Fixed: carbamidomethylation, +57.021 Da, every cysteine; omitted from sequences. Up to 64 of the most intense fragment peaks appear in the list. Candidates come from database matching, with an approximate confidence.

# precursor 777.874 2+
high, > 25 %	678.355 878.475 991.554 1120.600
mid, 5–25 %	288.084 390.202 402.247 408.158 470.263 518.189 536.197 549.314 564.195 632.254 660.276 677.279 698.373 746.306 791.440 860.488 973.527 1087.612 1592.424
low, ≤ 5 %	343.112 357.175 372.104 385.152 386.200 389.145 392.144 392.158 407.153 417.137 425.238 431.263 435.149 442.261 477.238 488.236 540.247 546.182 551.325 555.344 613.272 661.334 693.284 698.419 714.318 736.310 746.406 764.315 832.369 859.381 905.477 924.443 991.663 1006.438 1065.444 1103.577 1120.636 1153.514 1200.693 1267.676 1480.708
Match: GDDFELSLEFINR
Estimated confidence: 0.99
Elemental formula: C69H103N17O24 | Monoisotopic mass: 1553.7362 Da | Bonds covered: 8 of 12 | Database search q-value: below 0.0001 | From protein: protein-glutamine gamma-glutamyltransferase (f13a1b, A0A8D0D3Z2) | Location: 545-557
Ions assigned: 288.084 [b3], 390.202 [int(FEL)], 392.144 [int(DFE)], 402.247 [y3], 417.137 [b4-H2O], 435.149 [b4], 477.238 [int(FELS)], 536.197 [a5], 546.182 [b5-H2O], 549.314 [y4], 564.195 [b5], 661.334 [y5-NH3], 677.279 [b6], 678.355 [y5], 746.306 [b7-H2O], 764.315 [b7], 791.440 [y6], 859.381 [b8-H2O], 878.475 [y7], 991.554 [y8], 1006.438 [b9], 1103.577 [y9-NH3], 1120.600 [y9], 1153.514 [b10], 1267.676 [y10], 1480.708 [y12-NH3]

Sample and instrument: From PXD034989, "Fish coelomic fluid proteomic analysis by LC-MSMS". The protease here was trypsin. The instrument used was timsTOF Pro.